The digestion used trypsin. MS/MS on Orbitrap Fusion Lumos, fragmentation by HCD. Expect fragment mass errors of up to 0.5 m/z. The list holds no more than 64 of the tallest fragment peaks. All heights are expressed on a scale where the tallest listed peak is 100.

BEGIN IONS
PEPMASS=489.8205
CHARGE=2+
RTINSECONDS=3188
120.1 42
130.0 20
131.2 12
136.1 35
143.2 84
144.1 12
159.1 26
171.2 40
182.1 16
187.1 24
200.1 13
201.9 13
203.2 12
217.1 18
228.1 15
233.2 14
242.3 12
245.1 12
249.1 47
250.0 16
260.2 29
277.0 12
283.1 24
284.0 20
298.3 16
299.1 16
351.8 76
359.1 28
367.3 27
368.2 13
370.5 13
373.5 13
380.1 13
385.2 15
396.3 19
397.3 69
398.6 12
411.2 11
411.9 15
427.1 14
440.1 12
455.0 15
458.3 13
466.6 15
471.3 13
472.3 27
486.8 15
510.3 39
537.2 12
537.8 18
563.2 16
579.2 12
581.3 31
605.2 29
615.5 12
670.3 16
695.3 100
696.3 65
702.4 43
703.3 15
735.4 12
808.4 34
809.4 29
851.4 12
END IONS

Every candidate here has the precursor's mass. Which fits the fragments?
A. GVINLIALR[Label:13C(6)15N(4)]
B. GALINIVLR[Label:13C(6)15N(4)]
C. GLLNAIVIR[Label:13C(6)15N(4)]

It is C, GLLNAIVIR[Label:13C(6)15N(4)]. Counting the matched b and y ions gives 2 for A, 4 for B and 9 for C.

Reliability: 99%
Peak identities: a2 143.2, b2 171.2, y2 298.3, b4-H2O or y3-NH3 380.1, y3 397.3, y4 510.3, y5 581.3, y6 695.3, y7 808.4